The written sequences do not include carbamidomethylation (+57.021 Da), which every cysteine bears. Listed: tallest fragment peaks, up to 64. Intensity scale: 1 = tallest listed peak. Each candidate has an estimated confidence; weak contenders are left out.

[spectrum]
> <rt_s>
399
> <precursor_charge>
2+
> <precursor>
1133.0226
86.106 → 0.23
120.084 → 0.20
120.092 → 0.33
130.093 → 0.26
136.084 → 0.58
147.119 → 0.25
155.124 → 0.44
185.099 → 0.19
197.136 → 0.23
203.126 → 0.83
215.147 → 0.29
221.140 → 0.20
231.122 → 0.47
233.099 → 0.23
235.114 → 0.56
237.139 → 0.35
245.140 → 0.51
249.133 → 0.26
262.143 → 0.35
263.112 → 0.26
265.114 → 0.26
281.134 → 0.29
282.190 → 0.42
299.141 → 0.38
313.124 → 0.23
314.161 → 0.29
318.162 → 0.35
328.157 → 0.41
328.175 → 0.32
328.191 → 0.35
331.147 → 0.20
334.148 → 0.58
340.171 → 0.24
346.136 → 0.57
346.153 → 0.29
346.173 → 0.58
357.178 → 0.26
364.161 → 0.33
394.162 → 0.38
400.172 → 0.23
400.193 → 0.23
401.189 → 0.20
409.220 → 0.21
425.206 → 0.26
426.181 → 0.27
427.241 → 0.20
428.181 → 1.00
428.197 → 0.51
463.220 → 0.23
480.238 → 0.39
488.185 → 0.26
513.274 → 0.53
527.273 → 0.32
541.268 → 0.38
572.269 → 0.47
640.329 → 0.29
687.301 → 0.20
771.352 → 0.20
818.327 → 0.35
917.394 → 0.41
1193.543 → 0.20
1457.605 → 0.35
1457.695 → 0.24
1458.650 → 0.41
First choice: VMLTYSLPSNEIVMDFYDK
Assignment confidence: probable
Other possibilities: none in contention
Mods: none | Molecular formula: C103H157N21O32S2 | Monoisotopic mass: 2264.0745 Da | Matched intensity: 19% | Bonds covered: 9 of 18 | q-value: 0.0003 | Measured neutral mass: 2264.031 Da | Order not shown by the fragments: V1-M2, L3-L7, P8-I12
Ion assignments:
m/z 120.084: immonium F
m/z 147.119: y1
m/z 203.126: a2
m/z 231.122: b2
m/z 262.143: y2
m/z 425.206: y3
m/z 427.241: b4-H2O
m/z 572.269: y4
m/z 687.301: y5
m/z 818.327: y6
m/z 917.394: y7
m/z 1457.695: y12

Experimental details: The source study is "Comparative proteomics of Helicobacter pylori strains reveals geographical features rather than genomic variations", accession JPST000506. Conditions of this sample: organism: Helicobacter pylori. Protease for the digest: trypsin.